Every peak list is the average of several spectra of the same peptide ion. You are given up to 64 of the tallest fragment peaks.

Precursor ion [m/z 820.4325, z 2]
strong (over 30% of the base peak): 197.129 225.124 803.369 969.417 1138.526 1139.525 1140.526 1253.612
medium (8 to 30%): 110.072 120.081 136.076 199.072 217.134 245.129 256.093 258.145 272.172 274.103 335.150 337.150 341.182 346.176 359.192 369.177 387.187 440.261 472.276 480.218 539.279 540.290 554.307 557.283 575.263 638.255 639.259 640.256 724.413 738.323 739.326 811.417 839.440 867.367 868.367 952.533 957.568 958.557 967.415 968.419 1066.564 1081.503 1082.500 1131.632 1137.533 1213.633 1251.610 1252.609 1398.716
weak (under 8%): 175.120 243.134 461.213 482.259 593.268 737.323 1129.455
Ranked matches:
1. PFTYSSPTLSVEALK, 0.90
PTMs: none
Chemical formula: C76H118N16O24
Cleavages seen: 5 of 14
Protein match: Glycogen phosphorylase (glgP, P0AC86)
Location: 4-18
Protein's organism: Escherichia coli
Interpreted peaks: y9 (957.568), y11 (1131.632), b2 (245.129), b3 (346.176), b10 (1081.503), a2 (217.134), p-H2O^2 (811.417), imm(F) (120.081), imm(Y) (136.076), y9+i (958.557)

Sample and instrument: This one is from Escherichia coli. Note that fragmentation was by HCD.